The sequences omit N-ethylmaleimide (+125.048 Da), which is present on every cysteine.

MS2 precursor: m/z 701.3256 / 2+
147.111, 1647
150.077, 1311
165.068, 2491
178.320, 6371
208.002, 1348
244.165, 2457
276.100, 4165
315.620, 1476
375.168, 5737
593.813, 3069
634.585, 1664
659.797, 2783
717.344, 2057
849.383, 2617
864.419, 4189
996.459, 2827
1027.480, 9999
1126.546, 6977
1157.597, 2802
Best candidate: M[Oxidation]QVYFNEAAANK, high, 90%
Modified residues: oxidation on M1
Elemental formula: C61H92N16O20S
Precursor error: -2.0 ppm
Share of listed intensity explained: 53%
Cleavages seen: 5 of 11
Order not shown by the fragments: M1-Q2, N6-N11
Interpreted peaks:
y_1	147.111
b_2	276.100
b_3	375.168
y_7	717.344
y_8	864.419
y_9	1027.480
y_10	1126.546

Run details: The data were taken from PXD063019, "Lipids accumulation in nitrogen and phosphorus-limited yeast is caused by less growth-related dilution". Species in the dataset: Yarrowia lipolytica and Rhodotorula toruloides. Digested with trypsin. Fragmented by HCD.